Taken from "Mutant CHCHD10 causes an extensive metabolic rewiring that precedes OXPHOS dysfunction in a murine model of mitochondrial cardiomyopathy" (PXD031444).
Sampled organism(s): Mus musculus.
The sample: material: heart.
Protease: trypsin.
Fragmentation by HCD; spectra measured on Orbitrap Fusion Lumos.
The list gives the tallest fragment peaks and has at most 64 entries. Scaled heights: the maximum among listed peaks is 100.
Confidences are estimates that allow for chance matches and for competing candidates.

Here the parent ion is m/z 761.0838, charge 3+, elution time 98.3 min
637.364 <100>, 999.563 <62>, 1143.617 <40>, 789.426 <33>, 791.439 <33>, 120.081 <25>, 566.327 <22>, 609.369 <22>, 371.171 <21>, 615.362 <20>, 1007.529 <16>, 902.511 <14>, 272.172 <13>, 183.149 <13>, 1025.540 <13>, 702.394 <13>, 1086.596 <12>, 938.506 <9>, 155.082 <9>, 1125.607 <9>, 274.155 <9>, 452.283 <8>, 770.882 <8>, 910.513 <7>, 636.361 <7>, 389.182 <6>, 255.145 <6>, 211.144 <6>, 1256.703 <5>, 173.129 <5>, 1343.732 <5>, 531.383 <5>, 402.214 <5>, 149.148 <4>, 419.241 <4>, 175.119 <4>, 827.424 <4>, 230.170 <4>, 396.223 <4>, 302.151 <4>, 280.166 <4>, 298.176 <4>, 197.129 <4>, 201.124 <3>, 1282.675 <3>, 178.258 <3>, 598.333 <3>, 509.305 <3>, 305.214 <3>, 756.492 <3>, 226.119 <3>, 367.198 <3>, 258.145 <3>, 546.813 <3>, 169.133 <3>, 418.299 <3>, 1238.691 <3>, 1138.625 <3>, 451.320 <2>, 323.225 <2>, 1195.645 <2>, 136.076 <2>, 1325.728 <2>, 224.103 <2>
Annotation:
175.12  y1
272.17  y2
419.24  y3
615.36  y5
702.39  y6
789.43  y7
902.51  y8
999.56  y9
1086.60  y10
1143.62  y11
1256.70  y12
1343.73  y13
452.28  b1
509.31  b2
566.33  b3
637.36  b4
791.44  b6
938.51  b7
1025.54  b8
1138.63  b9
1195.65  b10
1282.68  b11
255.15  y2-NH3
402.21  y3-NH3
598.33  y5-NH3
1125.61  y11-H2O
1238.69  y12-H2O
1325.73  y13-H2O
1007.53  b8-H2O
609.37  a4
910.51  a7
155.08  internal-PG
169.13  internal-PV-CO
173.13  internal-SL-CO
183.15  internal-PL-CO
197.13  internal-PV
201.12  internal-SL
211.14  internal-PL
226.12  internal-GAP
258.15  internal-SLG
280.17  internal-SPL-H2O
298.18  internal-SPL
302.15  internal-PGF
389.18  internal-PGFS
120.08  imm. F
305.21  intact tag
Putative IDs:
1. [+304.2071]-FGGAPGFSLGSPLSSPVFPR	near certain
Protein's organism: Mus musculus; Termini: one end was not made by the enzyme; Residues the ladder does not order: P5-G6, P16-V17